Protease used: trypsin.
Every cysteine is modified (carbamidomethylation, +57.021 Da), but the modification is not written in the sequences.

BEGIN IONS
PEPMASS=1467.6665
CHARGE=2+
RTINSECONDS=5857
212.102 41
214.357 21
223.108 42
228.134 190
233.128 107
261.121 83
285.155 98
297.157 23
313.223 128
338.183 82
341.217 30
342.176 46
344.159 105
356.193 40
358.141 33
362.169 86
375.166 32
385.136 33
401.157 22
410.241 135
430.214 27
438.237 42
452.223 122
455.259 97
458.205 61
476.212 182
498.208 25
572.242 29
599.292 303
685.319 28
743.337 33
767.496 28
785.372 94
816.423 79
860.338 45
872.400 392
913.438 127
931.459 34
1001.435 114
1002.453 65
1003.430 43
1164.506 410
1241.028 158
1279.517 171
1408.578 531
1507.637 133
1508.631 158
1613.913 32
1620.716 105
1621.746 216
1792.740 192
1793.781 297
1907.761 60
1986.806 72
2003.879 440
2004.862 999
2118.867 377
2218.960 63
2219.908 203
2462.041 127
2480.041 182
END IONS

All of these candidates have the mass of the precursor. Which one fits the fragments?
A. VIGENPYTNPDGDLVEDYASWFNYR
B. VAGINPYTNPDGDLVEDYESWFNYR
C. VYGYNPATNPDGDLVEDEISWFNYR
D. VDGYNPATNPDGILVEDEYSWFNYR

Result: B, VAGINPYTNPDGDLVEDYESWFNYR. Counting the matched b and y ions gives 5 for A, 19 for B, 5 for C and 10 for D.

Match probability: 0.99
Ions assigned: 212.102 (NP internal), 228.134 (b3), 233.128 (PY-CO internal), 261.121 (PY internal), 285.155 (GIN internal), 313.223 (a4), 338.183 (y2), 341.217 (b4), 344.159 (PYT-H2O internal), 356.193 (AGIN internal), 362.169 (PYT internal), 375.166 (NPY internal), 385.136 (PDGD internal), 438.237 (b5-NH3), 452.223 (y3), 455.259 (b5), 476.212 (NPYT internal), 599.292 (y4), 785.372 (y5), 816.423 (b8), 872.400 (y6), 913.438 (b9-NH3), 1001.435 (y7), 1164.506 (y8), 1279.517 (y9), 1408.578 (y10), 1507.637 (y11), 1508.631 (y11 M+1), 1620.716 (y12), 2004.862 (y16), 2118.867 (y17), 2219.908 (y18), 2462.041 (y20-H2O), 2480.041 (y20)